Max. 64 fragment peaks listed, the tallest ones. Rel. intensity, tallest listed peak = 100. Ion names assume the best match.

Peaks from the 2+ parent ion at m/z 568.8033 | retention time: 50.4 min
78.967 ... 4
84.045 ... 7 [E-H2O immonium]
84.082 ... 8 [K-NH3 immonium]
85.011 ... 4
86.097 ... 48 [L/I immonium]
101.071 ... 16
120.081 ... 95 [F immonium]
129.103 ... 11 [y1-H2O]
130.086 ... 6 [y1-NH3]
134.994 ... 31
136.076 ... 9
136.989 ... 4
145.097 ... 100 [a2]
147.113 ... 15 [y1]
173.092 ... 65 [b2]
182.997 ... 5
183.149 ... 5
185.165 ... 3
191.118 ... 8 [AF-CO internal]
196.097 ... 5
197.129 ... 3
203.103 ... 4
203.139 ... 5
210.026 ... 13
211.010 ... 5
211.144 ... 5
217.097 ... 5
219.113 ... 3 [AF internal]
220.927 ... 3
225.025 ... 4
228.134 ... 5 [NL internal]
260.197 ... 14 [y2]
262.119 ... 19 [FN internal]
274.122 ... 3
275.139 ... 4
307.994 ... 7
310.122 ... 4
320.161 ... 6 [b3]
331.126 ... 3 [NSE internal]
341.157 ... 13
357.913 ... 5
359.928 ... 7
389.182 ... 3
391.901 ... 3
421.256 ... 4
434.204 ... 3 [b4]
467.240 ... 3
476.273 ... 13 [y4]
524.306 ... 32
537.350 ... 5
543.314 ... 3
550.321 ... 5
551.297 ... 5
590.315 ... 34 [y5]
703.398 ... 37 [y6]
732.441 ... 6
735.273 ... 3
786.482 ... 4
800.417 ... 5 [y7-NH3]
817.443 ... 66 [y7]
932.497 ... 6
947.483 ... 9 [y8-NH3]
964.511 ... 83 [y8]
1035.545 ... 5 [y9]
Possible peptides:
1. TAFNLNSEIK (0.99)
Elemental formula: C50H81N13O17
Explained intensity: 72%
Backbone bonds with an ion: 8 of 9
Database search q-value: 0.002
Precursor neutral mass: 1135.592 Da
Order not fixed by the main ion series: S7-E8

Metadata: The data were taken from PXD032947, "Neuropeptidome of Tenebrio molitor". The sample comes from Tenebrio molitor. Protease: none. Run on Q Exactive.